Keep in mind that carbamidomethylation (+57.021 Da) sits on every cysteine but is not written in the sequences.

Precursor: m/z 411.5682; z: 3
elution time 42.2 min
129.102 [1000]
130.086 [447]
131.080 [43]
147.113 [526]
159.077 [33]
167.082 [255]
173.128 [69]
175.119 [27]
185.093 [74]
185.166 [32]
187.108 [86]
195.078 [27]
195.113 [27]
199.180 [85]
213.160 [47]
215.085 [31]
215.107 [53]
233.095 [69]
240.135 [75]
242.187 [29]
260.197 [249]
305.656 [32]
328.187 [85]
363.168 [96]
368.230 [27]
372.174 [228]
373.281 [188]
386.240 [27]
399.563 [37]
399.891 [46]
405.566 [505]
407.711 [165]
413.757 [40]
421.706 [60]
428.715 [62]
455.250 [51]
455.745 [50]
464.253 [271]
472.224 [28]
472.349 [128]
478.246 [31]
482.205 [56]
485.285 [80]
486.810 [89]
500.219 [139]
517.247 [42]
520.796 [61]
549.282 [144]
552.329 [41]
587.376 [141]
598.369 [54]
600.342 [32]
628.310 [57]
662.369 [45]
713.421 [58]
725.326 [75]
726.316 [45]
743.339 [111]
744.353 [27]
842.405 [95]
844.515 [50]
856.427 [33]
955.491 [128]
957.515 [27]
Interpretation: EMKEKDVLIK 99%
PTMs: none; Chemical formula: C54H97N13O17S; Mass error: -1.5 ppm; Share of listed intensity explained: 65%; Bonds covered: 8 of 9; Protein: Leucine-rich PPR motif-containing protein, mitochondrial (LRPPRC, P42704); Position in protein: 773-782; Species: Homo sapiens; Order not shown by the fragments: E4-K5
Fragment annotation: 129.102: y1-H2O; 130.086: y1-NH3; 147.113: y1; 185.166: int(VL-CO); 213.160: int(VL); 233.095: a2; 242.187: y2-H2O; 260.197: y2; 328.187: int(DVL); 368.230: int(KEK-H2O); 372.174: b6-H2O^2; 373.281: y3; 386.240: int(KEK); 405.566: p-H2O^3; 413.757: y7-H2O^2; 421.706: b7-H2O^2; 472.349: y4; 478.246: b8-H2O^2; 486.810: y8^2; 500.219: b4-H2O; 552.329: y9^2; 587.376: y5; 628.310: b5-H2O; 743.339: b6-H2O; 842.405: b7-H2O; 844.515: y7; 955.491: b8-H2O

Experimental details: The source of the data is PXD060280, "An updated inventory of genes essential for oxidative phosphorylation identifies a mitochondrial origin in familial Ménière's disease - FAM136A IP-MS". The sample was prepared from Homo sapiens. Proteolysis: trypsin. The spectra come from Orbitrap Exploris 480, and fragmentation was by HCD.